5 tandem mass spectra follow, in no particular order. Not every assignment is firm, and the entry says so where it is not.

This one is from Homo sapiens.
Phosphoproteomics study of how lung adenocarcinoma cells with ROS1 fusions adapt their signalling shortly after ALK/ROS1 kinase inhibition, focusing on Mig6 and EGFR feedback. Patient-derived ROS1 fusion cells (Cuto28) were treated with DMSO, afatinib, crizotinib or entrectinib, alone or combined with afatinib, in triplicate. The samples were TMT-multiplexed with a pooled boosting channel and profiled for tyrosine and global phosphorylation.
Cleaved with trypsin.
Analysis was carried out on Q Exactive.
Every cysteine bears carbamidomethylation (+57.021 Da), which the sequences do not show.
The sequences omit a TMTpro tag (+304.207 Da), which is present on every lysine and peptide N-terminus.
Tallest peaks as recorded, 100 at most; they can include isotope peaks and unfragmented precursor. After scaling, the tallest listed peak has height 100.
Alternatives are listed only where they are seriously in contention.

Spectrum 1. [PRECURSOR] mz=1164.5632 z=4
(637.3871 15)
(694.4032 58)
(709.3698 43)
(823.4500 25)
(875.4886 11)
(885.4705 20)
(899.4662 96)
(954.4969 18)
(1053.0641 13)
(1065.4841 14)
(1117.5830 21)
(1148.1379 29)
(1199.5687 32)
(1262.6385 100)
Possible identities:
1. DNLIDANGGSRPPWPPLEYQPYQSIY[Phospho]VGGMMEGEGK picked at isotope +1 (confidence 40%)
2. DNLIDANGGSRPPWPPLEYQPY[Phospho]QSIYVGGMMEGEGK picked at isotope +1 (confidence 30%)
3. DNLIDANGGSRPPWPPLEY[Phospho]QPYQSIYVGGMMEGEGK picked at isotope +1 (confidence 10%)
4. other (confidence 20%)
Too few site-determining ions to place the modification firmly.
Labelled peaks under the best match: 637.3871: y3; 694.4032: y4; 709.3698: b11++; 823.4500: y5; 875.4886: b5; 899.4662: b14++; 954.4969: y6; 1053.0641: b17++; 1065.4841: y16++; 1117.5830: b8; 1199.5687: y9

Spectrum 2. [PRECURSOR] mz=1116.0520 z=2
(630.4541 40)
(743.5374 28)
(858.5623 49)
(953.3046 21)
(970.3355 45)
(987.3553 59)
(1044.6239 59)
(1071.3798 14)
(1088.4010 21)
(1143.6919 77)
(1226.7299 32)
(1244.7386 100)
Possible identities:
1. VLLLDGEVTPY[Phospho]ANTNNN (confidence 85%)
2. other (confidence 15%)
Elemental formula: C88[13C]7H153N22[15N]2O35P; Peptide ends: one end was not made by the enzyme; Order not shown by the fragments: V1-L3, G6-E7, P10-N17
Labelled peaks: 630.4541: b3; 743.5374: b4; 858.5623: b5; 970.3355: y8-NH3; 987.3553: y8; 1044.6239: b7; 1071.3798: y9-NH3; 1088.4010: y9; 1143.6919: b8; 1226.7299: b9-H2O; 1244.7386: b9

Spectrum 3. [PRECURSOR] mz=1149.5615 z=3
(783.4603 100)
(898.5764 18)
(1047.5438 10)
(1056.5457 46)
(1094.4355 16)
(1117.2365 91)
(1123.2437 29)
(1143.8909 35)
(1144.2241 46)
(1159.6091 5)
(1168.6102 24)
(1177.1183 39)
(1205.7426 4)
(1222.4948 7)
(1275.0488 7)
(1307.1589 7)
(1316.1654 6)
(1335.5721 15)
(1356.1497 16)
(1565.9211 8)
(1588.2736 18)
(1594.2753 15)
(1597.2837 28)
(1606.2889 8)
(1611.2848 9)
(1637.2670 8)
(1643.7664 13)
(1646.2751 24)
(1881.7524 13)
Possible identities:
1. TSQDY[Phospho]DQLPSCSDGSQAPARPPKPR (confidence 80%)
2. T[Phospho]SQDYDQLPSCSDGSQAPARPPKPR (confidence 5%)
3. other (confidence 15%)
Too few site-determining ions to place the modification firmly.
Labelled peaks under the best match: 783.4603: y12++; 898.5764: y5; 1047.5438: y17-H2O++; 1056.5457: y17++; 1094.4355: b6; 1143.8909: p-NH3+++; 1144.2241: p-NH3+++ isotope; 1168.6102: y19-NH3++; 1177.1183: y19++; 1205.7426: y8-NH3; 1222.4948: b7; 1275.0488: b20++; 1335.5721: b8; 1356.1497: y21++; 1565.9211: y12; 1588.2736: b23++; 1881.7524: b13

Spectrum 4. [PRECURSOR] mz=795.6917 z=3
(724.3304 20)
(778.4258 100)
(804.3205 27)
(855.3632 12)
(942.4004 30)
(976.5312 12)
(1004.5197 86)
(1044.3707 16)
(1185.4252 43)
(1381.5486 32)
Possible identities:
1. VSGTEPEPVY[Phospho]SMEAADYR (confidence 90%)
Elemental formula: C94[13C]7H155N22[15N]2O38PS; Peptide ends: one end was not made by the enzyme; Order not shown by the fragments: V1-E5, P6-E7, P8-V9, E13-R18
Labelled peaks: 724.3304: y6; 778.4258: b5; 804.3205: y13++; 855.3632: y7; 942.4004: y8; 976.5312: a7; 1004.5197: b7; 1185.4252: y9; 1381.5486: y11

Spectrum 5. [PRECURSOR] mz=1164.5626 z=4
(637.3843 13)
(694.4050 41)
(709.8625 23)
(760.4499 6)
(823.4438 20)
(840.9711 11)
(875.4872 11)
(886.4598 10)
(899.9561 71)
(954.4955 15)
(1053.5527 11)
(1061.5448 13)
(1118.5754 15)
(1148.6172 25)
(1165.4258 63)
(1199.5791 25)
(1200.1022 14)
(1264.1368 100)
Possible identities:
1. DNLIDAN[Deamidated]GGS[Phospho]RPPWPPLEYQPYQSIYVGGMMEGEGK (confidence 80%)
2. other (confidence 20%)
Labelled peaks: 637.3843: y3; 694.4050: y4; 760.4499: b4; 823.4438: y5; 875.4872: b5; 954.4955: y6; 1061.5448: b7; 1118.5754: b8; 1199.5791: y9